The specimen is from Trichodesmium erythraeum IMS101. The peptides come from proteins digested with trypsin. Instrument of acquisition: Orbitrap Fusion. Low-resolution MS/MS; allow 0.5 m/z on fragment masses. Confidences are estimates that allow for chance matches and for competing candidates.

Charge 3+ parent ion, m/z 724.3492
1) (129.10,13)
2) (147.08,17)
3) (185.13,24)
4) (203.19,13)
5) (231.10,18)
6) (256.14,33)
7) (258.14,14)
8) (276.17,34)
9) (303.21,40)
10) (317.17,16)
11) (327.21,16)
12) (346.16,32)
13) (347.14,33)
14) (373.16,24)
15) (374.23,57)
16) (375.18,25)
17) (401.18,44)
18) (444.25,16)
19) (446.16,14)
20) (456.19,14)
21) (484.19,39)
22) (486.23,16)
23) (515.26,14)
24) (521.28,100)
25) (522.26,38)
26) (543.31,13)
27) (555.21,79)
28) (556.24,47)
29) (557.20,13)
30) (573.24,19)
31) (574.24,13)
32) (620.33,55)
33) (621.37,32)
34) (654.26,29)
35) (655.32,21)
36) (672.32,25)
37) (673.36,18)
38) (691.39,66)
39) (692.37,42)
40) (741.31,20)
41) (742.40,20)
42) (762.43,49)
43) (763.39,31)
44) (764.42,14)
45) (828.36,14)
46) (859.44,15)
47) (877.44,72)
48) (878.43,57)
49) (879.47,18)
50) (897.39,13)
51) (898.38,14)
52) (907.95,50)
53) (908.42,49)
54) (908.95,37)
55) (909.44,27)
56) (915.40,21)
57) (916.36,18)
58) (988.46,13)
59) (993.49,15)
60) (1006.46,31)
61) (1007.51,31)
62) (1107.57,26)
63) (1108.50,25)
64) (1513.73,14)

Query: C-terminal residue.
Lysine, K.

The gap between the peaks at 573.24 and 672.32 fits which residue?
It works out to 99.08, which fits valine (V) (residue mass 99.07).

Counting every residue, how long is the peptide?
It has 21 residues.

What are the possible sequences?
  EPFQAVSSSMTEDAAVFGGLK	very high

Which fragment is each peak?
ion	m/z
y1	147.08
y3	317.17
y4	374.23
y5	521.28
y6	620.33
y7	691.39
y8	762.43
y9	877.44
y10	1006.46
y11	1107.57
b5	573.24
b6	672.32
y1-H2O	129.10
y9-H2O	859.44
y10-H2O	988.46
b4-H2O	484.19
b5-H2O	555.21
b8-H2O	828.36
b9-H2O	915.40
a3	346.16
b6-H2O or y13-H2O^2	654.26
y5 isotope	522.26
y8 isotope	763.39

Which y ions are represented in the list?
y1, y3, y4, y5, y6, y7, y8, y9, y10 and y11.

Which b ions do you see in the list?
b5 and b6.